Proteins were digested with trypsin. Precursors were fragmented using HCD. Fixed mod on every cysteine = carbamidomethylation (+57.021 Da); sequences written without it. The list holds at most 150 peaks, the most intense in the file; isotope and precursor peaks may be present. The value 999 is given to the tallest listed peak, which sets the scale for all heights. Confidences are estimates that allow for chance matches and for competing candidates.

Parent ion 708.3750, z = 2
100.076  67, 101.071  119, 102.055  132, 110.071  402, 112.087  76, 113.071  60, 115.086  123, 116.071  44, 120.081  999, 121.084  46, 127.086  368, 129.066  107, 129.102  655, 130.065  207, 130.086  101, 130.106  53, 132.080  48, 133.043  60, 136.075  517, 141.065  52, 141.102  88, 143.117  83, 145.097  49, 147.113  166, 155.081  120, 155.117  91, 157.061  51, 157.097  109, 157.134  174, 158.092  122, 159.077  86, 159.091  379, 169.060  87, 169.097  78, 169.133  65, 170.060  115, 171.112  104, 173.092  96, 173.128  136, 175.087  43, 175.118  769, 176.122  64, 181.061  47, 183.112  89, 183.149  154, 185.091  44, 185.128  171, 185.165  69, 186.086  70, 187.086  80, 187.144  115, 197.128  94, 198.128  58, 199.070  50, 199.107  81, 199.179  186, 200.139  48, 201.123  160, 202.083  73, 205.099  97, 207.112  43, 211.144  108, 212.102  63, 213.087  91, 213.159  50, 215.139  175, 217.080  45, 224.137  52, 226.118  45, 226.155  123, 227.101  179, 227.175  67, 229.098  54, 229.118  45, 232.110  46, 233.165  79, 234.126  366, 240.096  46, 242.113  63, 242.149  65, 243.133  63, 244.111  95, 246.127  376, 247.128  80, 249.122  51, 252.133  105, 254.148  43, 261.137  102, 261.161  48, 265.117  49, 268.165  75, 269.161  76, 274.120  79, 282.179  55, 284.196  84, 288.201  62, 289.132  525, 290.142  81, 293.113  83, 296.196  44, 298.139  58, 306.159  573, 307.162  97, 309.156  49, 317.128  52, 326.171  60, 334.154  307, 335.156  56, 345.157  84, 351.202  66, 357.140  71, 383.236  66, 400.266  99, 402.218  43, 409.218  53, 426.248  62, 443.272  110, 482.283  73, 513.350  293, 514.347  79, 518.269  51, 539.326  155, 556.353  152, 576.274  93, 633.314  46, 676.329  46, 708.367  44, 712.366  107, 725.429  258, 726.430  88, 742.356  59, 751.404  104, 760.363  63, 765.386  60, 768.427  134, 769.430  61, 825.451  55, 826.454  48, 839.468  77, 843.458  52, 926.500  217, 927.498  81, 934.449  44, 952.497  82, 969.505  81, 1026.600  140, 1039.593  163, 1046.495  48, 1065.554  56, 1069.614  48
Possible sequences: {"WFISNPDLPK[+43.0058]R": "possible, 45%", "[+43.0058]-WFISNPDLPKR": "unlikely, 30%", "none of these": "unlikely, 25%"}
Measured neutral mass: 1414.735 Da
Identified fragments (top candidate): 175.12: y1; 443.27: y3; 556.35: y4; 768.43: y6; 969.51: y8; 334.15: b2; 158.09: y1-NH3; 426.25: y3-NH3; 539.33: y4-NH3; 751.40: y6-NH3; 1065.55: y9-NH3; 306.16: a2; 708.37: prec 2+; 326.17: int(PDL); 112.09: Imm-R-NH3; 120.08: Imm-F; 159.09: Imm-W; 121.08: Imm-F isotope; 176.12: y1 isotope; 307.16: a2 isotope; 335.16: b2 isotope; 769.43: y6 isotope